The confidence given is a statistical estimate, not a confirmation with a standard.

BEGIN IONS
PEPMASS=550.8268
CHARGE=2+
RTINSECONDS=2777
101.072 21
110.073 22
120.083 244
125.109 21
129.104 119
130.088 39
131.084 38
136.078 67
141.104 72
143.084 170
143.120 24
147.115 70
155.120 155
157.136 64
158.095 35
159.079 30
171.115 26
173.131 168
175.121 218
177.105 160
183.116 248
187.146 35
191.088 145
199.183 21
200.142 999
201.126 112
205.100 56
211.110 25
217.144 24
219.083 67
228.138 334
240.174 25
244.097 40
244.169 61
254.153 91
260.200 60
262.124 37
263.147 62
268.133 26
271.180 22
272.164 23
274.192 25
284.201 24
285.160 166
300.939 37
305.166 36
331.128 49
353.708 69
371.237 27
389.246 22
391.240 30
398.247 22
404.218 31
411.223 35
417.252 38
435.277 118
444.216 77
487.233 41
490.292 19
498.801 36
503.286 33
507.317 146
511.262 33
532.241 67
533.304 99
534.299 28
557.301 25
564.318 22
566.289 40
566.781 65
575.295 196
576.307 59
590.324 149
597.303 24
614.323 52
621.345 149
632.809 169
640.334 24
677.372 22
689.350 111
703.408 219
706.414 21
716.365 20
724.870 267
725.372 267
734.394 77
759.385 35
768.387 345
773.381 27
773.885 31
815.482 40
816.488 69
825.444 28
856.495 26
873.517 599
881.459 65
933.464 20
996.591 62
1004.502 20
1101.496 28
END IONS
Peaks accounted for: y1 147.115, y2 260.200, y3 389.246, y4 503.286, y5 590.324, y6 703.408, y7 816.488, y8 873.517, b2 228.138, b3 285.160, b4 398.247, y1-H2O 129.104, y1-NH3 130.088, y3-H2O 371.237, y8-NH3 856.495, b2-NH3 211.110, b3-NH3 268.133, a2 200.142, int(IGI) 284.201, int(SNE) 331.128, int(ISNE) 444.216
Peptide matches: {"NIGIISNEIK": "firm, 99%"}
Modifications: none
Elemental formula: C48H85N13O16
Mass error: +13.9 ppm
Explained intensity: 35%
Bonds covered: 8 of 9
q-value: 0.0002
Measured neutral mass: 1099.639 Da
Likely interfering peptide: SMFGTGQFPK/2 at m/z 550.27, with b2 219.083, y2 244.169, y3 391.240, y6 677.372, y7 734.394, y8 881.459

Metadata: Sample details: material: bacterial cells; medium: meat simulation medium; time: exponential growth phase. Proteins were proteolysed with trypsin. Measured on Q Exactive HF-X (HCD).